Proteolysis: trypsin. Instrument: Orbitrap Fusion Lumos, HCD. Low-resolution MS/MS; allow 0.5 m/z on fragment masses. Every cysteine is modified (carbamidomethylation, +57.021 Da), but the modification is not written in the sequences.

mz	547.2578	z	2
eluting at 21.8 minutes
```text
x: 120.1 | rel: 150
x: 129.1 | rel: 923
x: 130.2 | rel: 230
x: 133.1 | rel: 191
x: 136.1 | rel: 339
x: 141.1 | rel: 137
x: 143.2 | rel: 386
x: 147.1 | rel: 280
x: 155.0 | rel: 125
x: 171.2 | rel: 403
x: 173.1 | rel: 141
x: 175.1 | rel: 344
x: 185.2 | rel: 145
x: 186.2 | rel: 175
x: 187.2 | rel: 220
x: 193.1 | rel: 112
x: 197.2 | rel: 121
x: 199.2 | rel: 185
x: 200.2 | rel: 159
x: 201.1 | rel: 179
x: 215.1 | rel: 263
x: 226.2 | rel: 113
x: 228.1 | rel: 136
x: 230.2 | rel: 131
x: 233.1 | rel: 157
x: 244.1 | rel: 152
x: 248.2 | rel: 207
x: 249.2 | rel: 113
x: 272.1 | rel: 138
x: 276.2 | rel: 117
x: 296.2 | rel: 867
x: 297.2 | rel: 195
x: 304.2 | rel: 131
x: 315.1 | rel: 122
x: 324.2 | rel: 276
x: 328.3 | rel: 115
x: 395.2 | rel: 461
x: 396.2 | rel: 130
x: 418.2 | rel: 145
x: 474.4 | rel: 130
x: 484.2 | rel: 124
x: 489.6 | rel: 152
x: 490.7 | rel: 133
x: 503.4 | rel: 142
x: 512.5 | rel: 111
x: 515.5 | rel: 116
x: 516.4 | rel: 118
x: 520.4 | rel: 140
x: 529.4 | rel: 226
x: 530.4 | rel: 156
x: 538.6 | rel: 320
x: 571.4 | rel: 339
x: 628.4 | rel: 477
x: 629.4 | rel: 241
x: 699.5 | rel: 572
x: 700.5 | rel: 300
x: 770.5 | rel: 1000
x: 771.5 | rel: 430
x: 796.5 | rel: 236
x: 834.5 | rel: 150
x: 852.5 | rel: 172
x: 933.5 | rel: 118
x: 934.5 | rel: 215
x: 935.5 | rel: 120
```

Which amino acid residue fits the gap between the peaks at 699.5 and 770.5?
The gap comes to 71.0. The residue that fits is alanine (A), residue mass 71.0.

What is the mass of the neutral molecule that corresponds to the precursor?
In daltons, 1092.501, from (m/z − 1.00728) × 2.

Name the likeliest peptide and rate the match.
CYAAGPGLER 99%

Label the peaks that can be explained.
133.1 = a1 | 136.1 = immonium Y | 175.1 = y1 | 296.2 = a2 | 304.2 = y2 | 324.2 = b2 | 395.2 = b3 | 396.2 = b3 M+1 | 474.4 = y4 | 538.6 = precursor-18^2 | 571.4 = y5 | 628.4 = y6 | 629.4 = y6 M+1 | 699.5 = y7 | 700.5 = y7 M+1 | 770.5 = y8 | 771.5 = y8 M+1 | 933.5 = y9

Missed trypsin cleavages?
No.